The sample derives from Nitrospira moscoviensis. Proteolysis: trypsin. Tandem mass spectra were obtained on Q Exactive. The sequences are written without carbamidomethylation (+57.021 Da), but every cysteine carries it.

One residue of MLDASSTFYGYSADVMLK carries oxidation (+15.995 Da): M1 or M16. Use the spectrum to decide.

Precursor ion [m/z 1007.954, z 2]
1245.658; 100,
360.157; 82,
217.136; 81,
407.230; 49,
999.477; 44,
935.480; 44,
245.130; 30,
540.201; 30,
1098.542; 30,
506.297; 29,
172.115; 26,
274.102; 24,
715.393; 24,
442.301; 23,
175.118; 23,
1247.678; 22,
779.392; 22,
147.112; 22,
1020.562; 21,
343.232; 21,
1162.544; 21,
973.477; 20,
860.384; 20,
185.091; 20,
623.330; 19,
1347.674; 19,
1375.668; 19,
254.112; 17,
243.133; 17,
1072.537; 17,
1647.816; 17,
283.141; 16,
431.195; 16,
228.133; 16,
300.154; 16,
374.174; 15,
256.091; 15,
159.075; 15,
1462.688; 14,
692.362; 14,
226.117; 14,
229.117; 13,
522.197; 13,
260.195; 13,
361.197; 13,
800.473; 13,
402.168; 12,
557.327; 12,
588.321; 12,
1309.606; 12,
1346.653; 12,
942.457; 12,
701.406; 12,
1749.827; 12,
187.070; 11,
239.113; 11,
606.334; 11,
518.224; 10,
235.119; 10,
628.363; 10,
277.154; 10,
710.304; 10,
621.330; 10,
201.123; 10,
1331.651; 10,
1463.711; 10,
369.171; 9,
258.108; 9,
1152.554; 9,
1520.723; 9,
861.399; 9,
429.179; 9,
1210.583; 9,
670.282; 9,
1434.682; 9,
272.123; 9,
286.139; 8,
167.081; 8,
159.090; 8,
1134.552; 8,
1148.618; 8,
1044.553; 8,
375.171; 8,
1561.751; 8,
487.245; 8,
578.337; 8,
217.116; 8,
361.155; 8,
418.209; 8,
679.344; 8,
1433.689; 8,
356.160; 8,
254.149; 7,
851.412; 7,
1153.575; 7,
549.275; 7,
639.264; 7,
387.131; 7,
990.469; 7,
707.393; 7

The modified site is M16, giving MLDASSTFYGYSADVM[Oxidation]LK. Compatible with b3 at 360.157, y3 at 407.230 and y9 at 999.477: M16. Not compatible: M1.

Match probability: 99%
Peaks accounted for: 147.112 y1 | 217.136 a2 | 245.130 b2 | 256.091 internal DAS-18 | 260.195 y2 | 274.102 internal DAS | 286.139 internal ADV | 300.154 internal LDA | 343.232 y3-64 | 360.157 b3 | 407.230 y3 | 431.195 b4 | 442.301 y4-64 | 506.297 y4 | 518.224 b5 | 557.327 y5-64 | 621.330 y5 | 628.363 y6-64 | 692.362 y6 | 715.393 y7-64 | 779.392 y7 | 935.480 y9-64 | 942.457 y8 | 999.477 y9 | 1098.542 y10-64 | 1162.544 y10 | 1309.606 y11 | 1346.653 y12-64 | 1433.689 y13-64 | 1434.682 y13-64 isotope | 1520.723 y14-64